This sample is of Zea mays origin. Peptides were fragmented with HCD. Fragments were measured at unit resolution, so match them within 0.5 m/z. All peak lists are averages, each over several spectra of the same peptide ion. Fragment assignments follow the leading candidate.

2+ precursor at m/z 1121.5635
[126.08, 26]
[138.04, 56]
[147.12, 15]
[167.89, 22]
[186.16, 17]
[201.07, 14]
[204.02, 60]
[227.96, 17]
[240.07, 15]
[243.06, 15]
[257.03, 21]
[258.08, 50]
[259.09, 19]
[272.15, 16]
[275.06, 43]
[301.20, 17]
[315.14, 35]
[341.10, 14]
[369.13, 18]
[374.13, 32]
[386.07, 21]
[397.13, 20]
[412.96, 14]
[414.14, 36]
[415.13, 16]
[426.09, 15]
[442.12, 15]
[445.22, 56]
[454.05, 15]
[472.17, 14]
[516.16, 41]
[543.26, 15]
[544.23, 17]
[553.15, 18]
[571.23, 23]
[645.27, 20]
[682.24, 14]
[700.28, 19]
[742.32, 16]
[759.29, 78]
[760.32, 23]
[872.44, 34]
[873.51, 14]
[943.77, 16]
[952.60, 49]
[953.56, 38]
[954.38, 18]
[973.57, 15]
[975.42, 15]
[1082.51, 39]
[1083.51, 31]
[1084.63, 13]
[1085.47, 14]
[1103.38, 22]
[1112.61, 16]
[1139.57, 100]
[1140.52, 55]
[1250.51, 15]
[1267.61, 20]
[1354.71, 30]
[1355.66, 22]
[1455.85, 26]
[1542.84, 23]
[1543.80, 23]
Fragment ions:
| m/z | ion |
|---|---|
| 147.12 | y1 |
| 275.06 | y2 |
| 374.13 | y3 |
| 445.22 | y4 |
| 516.16 | y5 |
| 645.27 | y6 |
| 759.29 | y7 |
| 872.44 | y8 |
| 1082.51 | y10 |
| 1139.57 | y11 |
| 1267.61 | y12 |
| 1354.71 | y13 |
| 1455.85 | y14 |
| 1542.84 | y15 |
| 272.15 | b3 |
| 442.12 | b5 |
| 571.23 | b6 |
| 700.28 | b7 |
| 975.42 | b10 |
| 1103.38 | b11 |
| 257.03 | y2-H2O |
| 258.08 | y2-NH3 |
| 742.32 | y7-NH3 |
| 553.15 | b6-H2O |
| 682.24 | b7-H2O |
| 1085.47 | b11-H2O |
| 301.20 | a4 |
| 414.14 | a5 |
| 543.26 | a6 |
| 1112.61 | precursor-H2O²⁺ |
| 760.32 | y7 iso1 |
| 873.51 | y8 iso1 |
| 1083.51 | y10 iso1 |
| 1140.52 | y11 iso1 |
| 1355.66 | y13 iso1 |
| 1543.80 | y15 iso1 |
Peptide candidates:
* VGN[+0.9840]GLEESTSQGPLINEAAVQK (prob. 0.99)
Mods: deamidation on N3 | Theoretical neutral mass: 2241.1125 Da | Residues whose order the peaks leave open: V1-N3, G4-L5, P13-L14